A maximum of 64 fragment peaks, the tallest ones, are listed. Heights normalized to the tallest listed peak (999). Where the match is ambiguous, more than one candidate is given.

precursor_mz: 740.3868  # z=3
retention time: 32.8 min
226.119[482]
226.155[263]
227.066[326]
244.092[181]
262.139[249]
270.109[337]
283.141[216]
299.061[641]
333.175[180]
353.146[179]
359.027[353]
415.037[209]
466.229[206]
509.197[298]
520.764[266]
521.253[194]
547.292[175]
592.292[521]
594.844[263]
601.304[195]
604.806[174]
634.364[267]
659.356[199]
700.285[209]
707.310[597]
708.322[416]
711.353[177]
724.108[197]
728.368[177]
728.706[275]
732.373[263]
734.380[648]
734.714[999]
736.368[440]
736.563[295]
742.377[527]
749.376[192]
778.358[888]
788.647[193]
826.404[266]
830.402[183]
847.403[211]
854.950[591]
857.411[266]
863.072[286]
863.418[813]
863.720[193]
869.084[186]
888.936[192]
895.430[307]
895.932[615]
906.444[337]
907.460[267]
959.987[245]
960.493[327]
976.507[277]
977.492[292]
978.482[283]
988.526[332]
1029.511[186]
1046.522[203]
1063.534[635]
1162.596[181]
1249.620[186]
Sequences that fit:
* QDGPLPKPHSVSLNDTETRK (confidence 99%)
Mods: none | Bonds covered: 9 of 19 | From protein: Vesicle-associated membrane protein-associated protein A (Vapa, Q9WV55)
Fragment matches: 227.066: b2-NH3 | 244.092: b2 | 270.109: int(DGP) | 520.764: b10-NH3 2+ | 659.356: y18 3+ | 734.380: parent-H2O 3+ | 734.714: parent-NH3 3+ | 742.377: y13 2+ | 749.376: y6 | 854.950: y15 2+ | 863.418: y7 | 976.507: y8 | 988.526: y18 2+ | 1046.522: y9-NH3 | 1063.534: y9 | 1162.596: y10 | 1249.620: y11

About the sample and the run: Organism of origin: Mus musculus. Proteins were proteolysed with trypsin. The measurements used Q Exactive HF-X as the mass spectrometer and HCD for fragmentation.